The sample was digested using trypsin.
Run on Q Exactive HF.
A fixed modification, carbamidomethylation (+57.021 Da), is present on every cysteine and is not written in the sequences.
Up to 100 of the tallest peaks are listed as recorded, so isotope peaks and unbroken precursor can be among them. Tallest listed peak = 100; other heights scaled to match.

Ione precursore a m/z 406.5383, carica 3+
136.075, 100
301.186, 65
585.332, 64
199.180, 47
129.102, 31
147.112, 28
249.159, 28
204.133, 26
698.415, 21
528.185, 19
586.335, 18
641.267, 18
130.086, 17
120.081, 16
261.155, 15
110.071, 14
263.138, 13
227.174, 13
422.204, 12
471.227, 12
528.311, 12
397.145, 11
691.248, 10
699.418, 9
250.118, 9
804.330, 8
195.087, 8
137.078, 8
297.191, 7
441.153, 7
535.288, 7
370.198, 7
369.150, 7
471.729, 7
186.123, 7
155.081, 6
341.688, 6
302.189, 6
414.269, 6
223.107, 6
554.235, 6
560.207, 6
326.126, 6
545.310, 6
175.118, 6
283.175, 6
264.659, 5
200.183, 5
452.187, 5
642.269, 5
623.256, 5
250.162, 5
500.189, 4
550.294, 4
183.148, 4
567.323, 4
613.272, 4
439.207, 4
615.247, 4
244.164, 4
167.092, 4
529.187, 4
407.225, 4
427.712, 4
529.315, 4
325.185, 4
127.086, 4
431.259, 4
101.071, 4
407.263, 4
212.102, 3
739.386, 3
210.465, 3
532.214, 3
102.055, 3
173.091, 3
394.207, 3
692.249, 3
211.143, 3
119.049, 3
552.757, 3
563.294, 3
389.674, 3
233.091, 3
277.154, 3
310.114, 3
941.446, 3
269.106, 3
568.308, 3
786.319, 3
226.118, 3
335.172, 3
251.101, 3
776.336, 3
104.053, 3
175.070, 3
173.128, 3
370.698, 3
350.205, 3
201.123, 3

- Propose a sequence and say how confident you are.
  LYSDGHMIPGK (prob. 99%)

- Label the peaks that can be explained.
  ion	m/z
imm Y	136.08
y3	301.19
y1-H2O	129.10
y1	147.11
a2	249.16
y2	204.13
y1-NH3	130.09
imm H	110.07
y9++	471.23
int. SDGH	397.15
b7	804.33
imm Y isotope	137.08
int. DGHM	441.15
y7++	370.20
y9++ isotope	471.73
y2-H2O	186.12
y6++	341.69
y3 isotope	302.19
y4	414.27
int. GHM	326.13
y5	545.31
y3-H2O	283.18
a2 isotope	250.16
int. GHMI	439.21
y8++	427.71
y7	739.39
y10++	552.76
b2	277.15
int. DGH	310.11
y9	941.45
b7-H2O	786.32
a7	776.34
imm M	104.05
y7++ isotope	370.70